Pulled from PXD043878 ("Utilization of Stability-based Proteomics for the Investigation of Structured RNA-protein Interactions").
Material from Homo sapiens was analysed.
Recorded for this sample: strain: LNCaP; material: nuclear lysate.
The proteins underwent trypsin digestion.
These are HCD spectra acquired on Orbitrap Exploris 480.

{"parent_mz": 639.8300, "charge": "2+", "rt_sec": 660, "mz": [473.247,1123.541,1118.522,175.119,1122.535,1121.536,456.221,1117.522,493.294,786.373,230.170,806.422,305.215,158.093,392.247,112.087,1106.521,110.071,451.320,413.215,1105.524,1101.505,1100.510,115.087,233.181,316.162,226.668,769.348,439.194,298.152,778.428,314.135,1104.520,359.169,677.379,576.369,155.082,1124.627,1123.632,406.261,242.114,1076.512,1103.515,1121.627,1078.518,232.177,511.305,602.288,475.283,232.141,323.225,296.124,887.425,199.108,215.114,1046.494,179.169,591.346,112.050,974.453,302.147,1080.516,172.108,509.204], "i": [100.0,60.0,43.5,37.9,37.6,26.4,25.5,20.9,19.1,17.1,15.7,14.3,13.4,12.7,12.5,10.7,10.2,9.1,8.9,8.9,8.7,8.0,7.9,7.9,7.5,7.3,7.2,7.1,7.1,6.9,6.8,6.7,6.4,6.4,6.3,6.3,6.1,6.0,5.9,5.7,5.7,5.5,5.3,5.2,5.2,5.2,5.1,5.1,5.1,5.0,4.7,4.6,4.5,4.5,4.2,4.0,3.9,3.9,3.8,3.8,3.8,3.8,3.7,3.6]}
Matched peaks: y1 (175.119), y2 (232.141), y5 (473.247), y6 (602.288), y8 (786.373), y9 (887.425), b1 (392.247), b2 (493.294), b4 (677.379), b5 (806.422), y1-NH3 (158.093), y2-NH3 (215.114), y3-NH3 (302.147), y4-NH3 (359.169), y5-NH3 (456.221), y8-NH3 (769.348), b2-H2O (475.283), a5 (778.428), internal PGS (242.114), internal PSE-H2O (296.124), internal PSE (314.135), immonium R-NH3 (112.087), tag ion (305.215)
Interpretation: (+304.21)-STPSEPGSGR (prob. 99%)
Modifications: a TMTpro tag on the N-terminus
Monoisotopic mass: 1277.6536 Da
Intensity explained: 44%
Backbone bonds with an ion: 6 of 9
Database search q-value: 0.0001
From protein: Hepatoma-derived growth factor (HDGF, P51858)
Residues: 199-208
Protein's organism: Homo sapiens
Observed mass: 1277.645 Da
Cleavage: one end was not made by the enzyme